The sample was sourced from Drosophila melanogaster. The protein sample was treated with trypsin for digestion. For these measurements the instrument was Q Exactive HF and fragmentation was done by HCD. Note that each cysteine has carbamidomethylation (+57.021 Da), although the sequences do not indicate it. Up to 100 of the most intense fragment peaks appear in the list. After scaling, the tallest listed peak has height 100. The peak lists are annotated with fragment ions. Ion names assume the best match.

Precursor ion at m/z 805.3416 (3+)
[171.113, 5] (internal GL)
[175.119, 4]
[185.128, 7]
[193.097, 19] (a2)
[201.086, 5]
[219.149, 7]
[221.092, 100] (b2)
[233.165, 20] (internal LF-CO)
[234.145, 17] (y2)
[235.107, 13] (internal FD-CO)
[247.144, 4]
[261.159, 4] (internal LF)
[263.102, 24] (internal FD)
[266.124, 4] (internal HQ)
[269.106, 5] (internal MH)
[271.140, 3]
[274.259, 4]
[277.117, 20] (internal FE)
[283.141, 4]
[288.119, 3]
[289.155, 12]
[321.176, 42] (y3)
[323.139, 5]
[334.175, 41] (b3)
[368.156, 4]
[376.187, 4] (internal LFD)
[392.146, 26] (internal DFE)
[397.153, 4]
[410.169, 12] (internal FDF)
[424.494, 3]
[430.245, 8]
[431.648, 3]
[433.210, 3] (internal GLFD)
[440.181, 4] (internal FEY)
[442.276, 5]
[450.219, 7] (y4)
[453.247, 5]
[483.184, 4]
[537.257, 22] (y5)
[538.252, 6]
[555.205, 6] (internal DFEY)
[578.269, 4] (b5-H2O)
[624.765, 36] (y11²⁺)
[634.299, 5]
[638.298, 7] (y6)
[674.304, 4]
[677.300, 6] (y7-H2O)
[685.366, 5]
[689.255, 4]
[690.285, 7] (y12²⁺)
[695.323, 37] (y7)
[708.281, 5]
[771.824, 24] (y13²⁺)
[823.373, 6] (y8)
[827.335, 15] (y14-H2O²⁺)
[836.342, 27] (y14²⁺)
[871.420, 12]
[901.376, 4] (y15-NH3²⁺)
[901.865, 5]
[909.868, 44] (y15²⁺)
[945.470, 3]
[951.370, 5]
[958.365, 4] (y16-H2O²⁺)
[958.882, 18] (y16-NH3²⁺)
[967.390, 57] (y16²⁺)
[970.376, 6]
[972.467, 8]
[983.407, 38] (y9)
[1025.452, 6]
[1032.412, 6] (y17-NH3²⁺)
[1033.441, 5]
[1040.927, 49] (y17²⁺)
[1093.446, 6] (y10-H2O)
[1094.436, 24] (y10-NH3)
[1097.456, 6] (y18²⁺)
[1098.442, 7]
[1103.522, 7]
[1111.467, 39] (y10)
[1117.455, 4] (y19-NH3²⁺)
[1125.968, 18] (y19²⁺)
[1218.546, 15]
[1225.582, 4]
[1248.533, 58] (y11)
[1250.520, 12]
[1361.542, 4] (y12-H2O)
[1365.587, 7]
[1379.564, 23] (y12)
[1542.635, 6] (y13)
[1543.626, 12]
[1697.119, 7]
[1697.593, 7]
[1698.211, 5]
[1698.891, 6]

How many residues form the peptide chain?
It contains 20 residues.

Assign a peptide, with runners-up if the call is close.
* YGLFDFEYMHQCQGTSESSK: near certain

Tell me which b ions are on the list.
b2 and b3.

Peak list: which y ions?
y2, y3, y4, y5, y6, y7, y8, y9, y10, y11, y12, y13, y14, y15, y16, y17, y18 and y19.

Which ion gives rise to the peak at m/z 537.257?
It is y5 at m/z 537.257: the last 5 residues (SESSK), charge 1+.

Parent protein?
Cofilin/actin-depolymerizing factor homolog (tsr, P45594), residues 66 to 85.